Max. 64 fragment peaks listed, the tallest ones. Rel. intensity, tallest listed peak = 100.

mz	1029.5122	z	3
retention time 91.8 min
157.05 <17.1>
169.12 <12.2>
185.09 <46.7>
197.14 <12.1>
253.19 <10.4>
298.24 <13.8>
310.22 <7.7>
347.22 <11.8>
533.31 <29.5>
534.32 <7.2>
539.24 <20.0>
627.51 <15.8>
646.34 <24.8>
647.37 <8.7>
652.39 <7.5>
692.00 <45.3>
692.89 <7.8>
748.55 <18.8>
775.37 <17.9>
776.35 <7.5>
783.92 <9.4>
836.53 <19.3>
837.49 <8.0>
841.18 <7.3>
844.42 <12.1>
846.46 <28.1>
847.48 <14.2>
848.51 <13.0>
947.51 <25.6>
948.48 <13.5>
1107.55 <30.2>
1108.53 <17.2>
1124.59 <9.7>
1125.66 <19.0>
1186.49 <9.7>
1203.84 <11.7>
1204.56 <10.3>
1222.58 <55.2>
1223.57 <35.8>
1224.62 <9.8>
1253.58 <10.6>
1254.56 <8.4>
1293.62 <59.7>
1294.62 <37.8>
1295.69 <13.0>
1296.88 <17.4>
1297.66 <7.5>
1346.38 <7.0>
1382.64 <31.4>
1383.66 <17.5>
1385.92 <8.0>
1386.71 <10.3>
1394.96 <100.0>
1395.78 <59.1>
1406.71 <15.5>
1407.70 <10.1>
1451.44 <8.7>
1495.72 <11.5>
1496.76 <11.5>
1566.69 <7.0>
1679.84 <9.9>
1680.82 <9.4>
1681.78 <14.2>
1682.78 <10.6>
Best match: LALPVWRPPDFEEELADC[+57.0215]TAELGETVK picked at isotope +1
Est. probability: 90%
Modified residues: carbamidomethylation on C18; Molecular formula: C138H213N33O45S; Intensity explained: 63%; Bond coverage: 15 of 26; Protein's organism: Homo sapiens; Precursor neutral mass: 3085.515 Da (M+1 peak); Stretches of unproven order: L1-A2, V5-W6, P8-E14, G23-E24, T25-K27
Peak identities: y3 +TVK (347.22); y5 +GE (533.31); y6 +L (646.34); y7 +E (775.37); y8 +A (846.46); y9 +T (947.51); y10 +C[+57.0215] (1107.55); y11 +D (1222.58); y12 +A (1293.62); y13 +L (1406.71); y20²⁺ (1125.66); y21²⁺ +R (1203.84); y23²⁺ +VW (1346.38); y24²⁺ +P (1394.96); y25²⁺ +L (1451.44); b2 +LA (185.09); b3 +L (298.24); b7 (836.53); b14 (1679.84); y11-H2O (1204.56); a2 (157.05); a6 (652.39); y22²⁺ or b23-H2O²⁺ (1296.88); y5 13C (534.32); y6 13C (647.37); y7 13C (776.35); b7 13C (837.49); y8 13C (847.48); y9 13C (948.48); y10 13C (1108.53); y11 13C (1223.57); y12 13C (1294.62); y13 13C (1407.70); b14 13C (1680.82)

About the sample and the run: Species: Homo sapiens. The sample: material: skeletal muscle biopsy; clinical group: healthy (no neuromuscular disorder); extract: whole tissue protein lysate, tryptic digest. The digestion used trypsin. Instrument: Orbitrap Fusion Lumos; fragmentation: HCD. Fragment m/z values are accurate only to about 0.5.